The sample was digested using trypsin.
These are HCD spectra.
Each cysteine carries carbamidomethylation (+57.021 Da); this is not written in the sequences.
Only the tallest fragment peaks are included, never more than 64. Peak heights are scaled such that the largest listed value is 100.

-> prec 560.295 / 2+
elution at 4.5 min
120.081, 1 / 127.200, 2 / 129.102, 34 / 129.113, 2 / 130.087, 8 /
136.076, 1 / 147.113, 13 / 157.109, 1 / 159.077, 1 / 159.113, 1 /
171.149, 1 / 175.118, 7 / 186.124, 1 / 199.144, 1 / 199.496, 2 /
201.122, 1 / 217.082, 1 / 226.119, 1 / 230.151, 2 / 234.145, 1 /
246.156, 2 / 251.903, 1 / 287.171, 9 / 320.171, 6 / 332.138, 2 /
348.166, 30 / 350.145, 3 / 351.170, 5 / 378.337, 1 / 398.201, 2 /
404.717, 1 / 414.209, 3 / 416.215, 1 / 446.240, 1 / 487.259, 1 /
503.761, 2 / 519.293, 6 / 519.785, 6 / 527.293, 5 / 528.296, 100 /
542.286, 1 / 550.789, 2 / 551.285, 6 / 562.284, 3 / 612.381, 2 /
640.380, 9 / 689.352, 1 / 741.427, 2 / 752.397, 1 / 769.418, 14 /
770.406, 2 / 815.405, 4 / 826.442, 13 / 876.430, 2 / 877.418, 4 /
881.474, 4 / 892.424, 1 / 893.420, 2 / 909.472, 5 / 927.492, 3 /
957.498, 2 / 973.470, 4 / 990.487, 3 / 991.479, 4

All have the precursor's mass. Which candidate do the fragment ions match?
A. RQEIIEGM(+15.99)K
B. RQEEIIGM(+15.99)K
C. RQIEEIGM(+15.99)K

A, namely RQEIIEGM(+15.99)K. Compare the matched b and y ions: 8 for A, 6 for B and 6 for C.

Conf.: 0.99
Fragment matches: [(147.113, "y(1)"), (351.170, "y(3)"), (414.209, "b(3)"), (527.293, "b(4)"), (640.380, "b(5)"), (769.418, "b(6)"), (826.442, "b(7)"), (973.470, "b(8)"), (129.102, "y(1)-H2O"), (130.087, "y(1)-NH3"), (230.151, "y(2)-CH4SO"), (287.171, "y(3)-CH4SO"), (416.215, "y(4)-CH4SO"), (689.352, "y(6)-NH3"), (752.397, "b(6)-NH3"), (404.717, "b(7)-H2O++"), (909.472, "b(8)-CH4SO"), (129.113, "a(1)"), (612.381, "a(5)"), (741.427, "a(6)"), (528.296, "p-CH4SO++"), (551.285, "p-H2O++")]